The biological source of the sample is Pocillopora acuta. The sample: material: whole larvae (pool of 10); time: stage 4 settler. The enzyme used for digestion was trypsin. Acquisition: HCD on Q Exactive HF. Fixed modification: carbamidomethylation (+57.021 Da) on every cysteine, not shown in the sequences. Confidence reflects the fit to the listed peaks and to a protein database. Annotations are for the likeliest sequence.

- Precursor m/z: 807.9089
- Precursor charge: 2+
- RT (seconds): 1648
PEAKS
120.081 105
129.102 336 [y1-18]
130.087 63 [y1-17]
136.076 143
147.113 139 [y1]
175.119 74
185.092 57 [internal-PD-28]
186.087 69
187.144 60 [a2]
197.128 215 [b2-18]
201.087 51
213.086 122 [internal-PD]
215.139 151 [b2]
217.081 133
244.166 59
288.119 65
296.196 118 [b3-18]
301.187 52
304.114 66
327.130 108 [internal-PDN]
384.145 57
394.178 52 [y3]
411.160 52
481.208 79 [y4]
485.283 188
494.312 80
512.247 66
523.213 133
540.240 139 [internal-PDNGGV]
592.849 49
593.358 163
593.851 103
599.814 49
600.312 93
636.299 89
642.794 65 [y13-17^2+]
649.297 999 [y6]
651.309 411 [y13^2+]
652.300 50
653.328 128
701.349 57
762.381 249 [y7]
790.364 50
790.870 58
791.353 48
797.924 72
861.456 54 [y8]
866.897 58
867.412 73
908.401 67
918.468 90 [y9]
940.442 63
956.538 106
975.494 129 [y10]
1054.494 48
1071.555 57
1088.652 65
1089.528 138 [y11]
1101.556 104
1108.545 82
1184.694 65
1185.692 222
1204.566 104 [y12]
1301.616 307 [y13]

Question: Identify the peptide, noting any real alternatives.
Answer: {"LTVPDNGGVIPASCSK": "very strong, 99%"}

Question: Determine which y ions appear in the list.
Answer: y1, y3, y4, y6, y7, y8, y9, y10, y11, y12 and y13.

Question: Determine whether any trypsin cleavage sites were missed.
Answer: No site was missed.